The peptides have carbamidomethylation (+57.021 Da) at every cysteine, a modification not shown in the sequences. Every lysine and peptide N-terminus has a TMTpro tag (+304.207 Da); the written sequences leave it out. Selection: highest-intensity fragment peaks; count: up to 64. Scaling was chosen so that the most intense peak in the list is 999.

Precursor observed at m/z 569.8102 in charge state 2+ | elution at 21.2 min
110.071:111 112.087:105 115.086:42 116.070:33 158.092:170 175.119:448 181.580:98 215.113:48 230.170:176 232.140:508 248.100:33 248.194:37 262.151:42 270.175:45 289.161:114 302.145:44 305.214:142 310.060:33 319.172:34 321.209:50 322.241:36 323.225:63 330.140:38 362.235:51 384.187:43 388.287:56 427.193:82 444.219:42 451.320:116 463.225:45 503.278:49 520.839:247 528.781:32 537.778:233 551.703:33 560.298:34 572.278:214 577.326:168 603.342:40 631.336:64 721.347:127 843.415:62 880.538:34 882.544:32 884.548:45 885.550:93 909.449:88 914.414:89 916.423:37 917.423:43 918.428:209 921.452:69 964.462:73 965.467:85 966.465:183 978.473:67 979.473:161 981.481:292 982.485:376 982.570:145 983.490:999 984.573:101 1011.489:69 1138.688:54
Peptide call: GTNVGSSGR
Estimated probability: 99%
Modifications: only the fixed ones; Mass error: -0.4 ppm; Share of listed intensity explained: 24%; From protein: Protein transport protein Sec61 subunit beta (Sec61b, Q9CQS8); Position in protein: 8-16; Measured neutral mass: 1137.606 Da; Peptide ends: one end was not made by the enzyme; Residues whose order the peaks leave open: T2-N3, G5-S6
Assigned peaks: y2 = 232.140; y1 = 175.119; y1-NH3 = 158.092; b3 = 577.326; tag ion = 305.214; Imm-R-NH3 = 112.087; b1 = 362.235; y2-NH3 = 215.113; y5 = 463.225; y3-NH3 = 302.145; b3-NH3 = 560.298; y3 = 319.172

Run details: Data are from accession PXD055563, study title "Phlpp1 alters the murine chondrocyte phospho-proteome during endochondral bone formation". In terms of species, the sample is from Mus musculus. Sample details: material: chondrocytes; extract: total protein (unenriched); fraction: 07. The protease here was trypsin. The mass spectrometer was Orbitrap Fusion Lumos.